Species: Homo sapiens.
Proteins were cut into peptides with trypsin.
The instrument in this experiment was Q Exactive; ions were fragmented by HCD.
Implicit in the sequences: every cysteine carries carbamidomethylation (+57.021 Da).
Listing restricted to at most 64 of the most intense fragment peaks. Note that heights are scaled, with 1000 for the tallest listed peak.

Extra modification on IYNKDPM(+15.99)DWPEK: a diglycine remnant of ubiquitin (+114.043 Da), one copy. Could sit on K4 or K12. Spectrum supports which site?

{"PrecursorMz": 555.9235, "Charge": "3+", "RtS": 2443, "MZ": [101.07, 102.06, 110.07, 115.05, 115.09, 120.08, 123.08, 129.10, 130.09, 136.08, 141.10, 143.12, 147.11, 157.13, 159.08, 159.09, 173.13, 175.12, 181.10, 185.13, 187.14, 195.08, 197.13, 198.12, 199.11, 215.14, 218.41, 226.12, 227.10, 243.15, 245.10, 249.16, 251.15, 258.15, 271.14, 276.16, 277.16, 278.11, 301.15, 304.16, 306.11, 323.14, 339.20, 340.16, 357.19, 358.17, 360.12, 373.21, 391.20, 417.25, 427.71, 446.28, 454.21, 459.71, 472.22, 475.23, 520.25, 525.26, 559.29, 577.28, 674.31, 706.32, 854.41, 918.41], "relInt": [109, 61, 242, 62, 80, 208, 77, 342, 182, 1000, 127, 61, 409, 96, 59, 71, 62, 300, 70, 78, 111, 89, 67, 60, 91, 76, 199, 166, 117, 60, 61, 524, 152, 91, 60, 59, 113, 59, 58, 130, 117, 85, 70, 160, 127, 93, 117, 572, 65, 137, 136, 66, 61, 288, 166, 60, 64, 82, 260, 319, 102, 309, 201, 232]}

The modification sits at K4, so the peptide is IYNK(+114.04)DPM(+15.99)DWPEK. Supporting ion data: y1 at 147.11, y3 at 373.21 and y7++ at 459.71. Fit: K4, not K12.

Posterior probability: 99%
Marked peaks: 102.06 [imm. E] | 129.10 [y1-H2O] | 130.09 [y1-NH3] | 136.08 [imm. Y] | 147.11 [y1] | 159.09 [imm. W] | 199.11 [internal PE-CO] | 227.10 [internal PE] | 245.10 [internal PM(+15.99)] | 249.16 [a2] | 258.15 [y2-H2O] | 271.14 [y4-H2O++] | 276.16 [y2] | 277.16 [b2] | 278.11 [internal YN] | 357.19 [internal NK(+114.04)] | 358.17 [internal K(+114.04)D] | 360.12 [internal DPM(+15.99)] | 373.21 [y3] | 391.20 [b3] | 427.71 [y7-CH4SO++] | 459.71 [y7++] | 472.22 [internal NK(+114.04)D] | 520.25 [internal YNK(+114.04)] | 559.29 [y4] | 674.31 [y5] | 854.41 [y7-CH4SO] | 918.41 [y7]